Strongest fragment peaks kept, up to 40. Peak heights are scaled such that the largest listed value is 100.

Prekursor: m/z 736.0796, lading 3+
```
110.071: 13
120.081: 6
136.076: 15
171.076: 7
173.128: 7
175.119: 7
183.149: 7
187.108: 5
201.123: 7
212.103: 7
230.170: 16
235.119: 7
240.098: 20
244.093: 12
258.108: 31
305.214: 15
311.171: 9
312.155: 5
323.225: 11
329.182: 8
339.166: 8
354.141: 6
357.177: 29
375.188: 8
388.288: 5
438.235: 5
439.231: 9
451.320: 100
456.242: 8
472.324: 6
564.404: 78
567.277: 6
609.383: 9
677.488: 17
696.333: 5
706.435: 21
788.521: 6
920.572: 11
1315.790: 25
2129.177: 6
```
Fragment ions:
451.320: y1 +K[+304.2071]
564.404: y2 +I
677.488: y3 +L
920.572: y5 +DQ
375.188: b4
788.521: y4-NH3
171.076: b2-H2O
258.108: b3-H2O
357.177: b4-H2O
456.242: b5-H2O
173.128: internal TV-CO
187.108: internal SV
201.123: internal TV
244.093: internal DQ
311.171: internal QTV-H2O
329.182: internal QTV
305.214: whole tag
Putative peptide: STSVVEQGGIQTVDQLIK[+304.2071] [highly likely]
PTMs: a TMTpro tag on K18 | Theoretical neutral mass: 2205.2177 Da | Error: -0.3 ppm | Backbone bonds with an ion: 5 of 17 | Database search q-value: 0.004

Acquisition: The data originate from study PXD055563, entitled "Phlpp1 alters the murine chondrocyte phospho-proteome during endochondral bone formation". In terms of species, the sample is from Mus musculus. Recorded for this sample: material: chondrocytes; extract: total protein (unenriched); fraction: 08. Protease for the digest: trypsin. Which instrument? Orbitrap Fusion Lumos.